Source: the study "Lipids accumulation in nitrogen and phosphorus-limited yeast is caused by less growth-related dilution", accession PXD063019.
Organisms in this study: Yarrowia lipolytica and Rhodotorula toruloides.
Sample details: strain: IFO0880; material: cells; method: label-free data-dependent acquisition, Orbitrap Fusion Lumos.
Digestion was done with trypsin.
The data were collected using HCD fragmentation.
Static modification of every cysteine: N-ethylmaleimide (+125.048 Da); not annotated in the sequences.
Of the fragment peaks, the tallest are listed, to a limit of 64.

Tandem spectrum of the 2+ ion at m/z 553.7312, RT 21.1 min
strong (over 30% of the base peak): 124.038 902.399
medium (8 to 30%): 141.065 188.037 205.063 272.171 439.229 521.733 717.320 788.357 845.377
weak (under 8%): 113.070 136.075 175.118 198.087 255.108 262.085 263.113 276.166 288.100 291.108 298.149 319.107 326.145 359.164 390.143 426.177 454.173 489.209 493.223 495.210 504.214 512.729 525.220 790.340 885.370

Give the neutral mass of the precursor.
Multiplying (m/z − 1.00728) by 2 gives a neutral mass of 1105.448 Da.

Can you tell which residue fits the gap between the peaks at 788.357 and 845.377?
The peaks are 57.020 apart, matching glycine (G) with residue mass 57.021.

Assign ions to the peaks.
Imm-Y	136.08
b2-64	141.07
y1	175.12
b3-64	198.09
b2	205.06
b4-64	255.11
b3	262.09
y2	276.17
b4	319.11
b5-64	326.15
y5^2	359.16
b5	390.14
y3	439.23
b6-64	489.21
y9-64^2	493.22
p-64^2	521.73
y9^2	525.22
y5	717.32
y6	788.36
y7	845.38
y8-17	885.37
y8	902.40

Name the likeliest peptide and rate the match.
#1 GM(ox)GGAYDYTR | confident, 99%

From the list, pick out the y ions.
y1, y2, y3, y5, y6, y7, y8 and y9.

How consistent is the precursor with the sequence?
Theoretical m/z = 553.7322, thus error = -1.8 ppm.

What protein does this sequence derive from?
Cystathionine beta-lyase (FGENESH: predicted gene_1.343, A0A0K3C736, Rhodotorula toruloides), residues 67 to 76; it is shared, with other genes numbering 3.